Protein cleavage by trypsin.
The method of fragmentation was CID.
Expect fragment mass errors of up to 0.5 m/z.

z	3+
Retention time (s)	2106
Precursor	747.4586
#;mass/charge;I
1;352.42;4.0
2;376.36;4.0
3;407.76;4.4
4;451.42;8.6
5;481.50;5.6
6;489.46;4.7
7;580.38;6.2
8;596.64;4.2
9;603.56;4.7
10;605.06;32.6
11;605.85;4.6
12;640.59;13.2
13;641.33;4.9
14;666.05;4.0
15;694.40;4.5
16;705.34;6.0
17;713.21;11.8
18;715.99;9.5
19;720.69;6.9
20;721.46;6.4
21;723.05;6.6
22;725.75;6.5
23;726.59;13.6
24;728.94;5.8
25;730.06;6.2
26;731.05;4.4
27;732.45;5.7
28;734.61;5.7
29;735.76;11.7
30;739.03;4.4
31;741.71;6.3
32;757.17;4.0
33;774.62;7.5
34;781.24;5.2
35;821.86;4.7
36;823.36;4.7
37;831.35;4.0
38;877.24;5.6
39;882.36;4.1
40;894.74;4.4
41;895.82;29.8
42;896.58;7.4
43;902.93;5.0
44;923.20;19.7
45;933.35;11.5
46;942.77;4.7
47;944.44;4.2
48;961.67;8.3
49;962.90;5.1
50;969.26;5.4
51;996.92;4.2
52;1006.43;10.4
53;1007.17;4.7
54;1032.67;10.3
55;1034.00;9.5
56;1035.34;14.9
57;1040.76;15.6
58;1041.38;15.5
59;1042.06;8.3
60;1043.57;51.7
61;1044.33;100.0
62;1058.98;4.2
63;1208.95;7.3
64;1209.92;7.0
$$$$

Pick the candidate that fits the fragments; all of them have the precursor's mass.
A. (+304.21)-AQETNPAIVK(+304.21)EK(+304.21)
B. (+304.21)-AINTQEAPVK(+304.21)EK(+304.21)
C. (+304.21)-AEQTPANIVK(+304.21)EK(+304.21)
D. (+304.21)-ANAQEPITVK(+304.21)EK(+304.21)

Chosen: B ((+304.21)-AINTQEAPVK(+304.21)EK(+304.21)). Matching the b and y ions to the spectrum gives 7 for A, 14 for B, 9 for C and 6 for D.

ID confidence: confident
What each peak is: y1 = 451.42, y2 = 580.38, y5 = 1208.95, y5++ = 605.06, y6++ = 640.59, y11++ = 933.35, b1 = 376.36, b2 = 489.46, b3 = 603.56, b6 = 961.67, b6++ = 481.50, b7 = 1032.67, b11++ = 895.82, y5 M+1 = 1209.92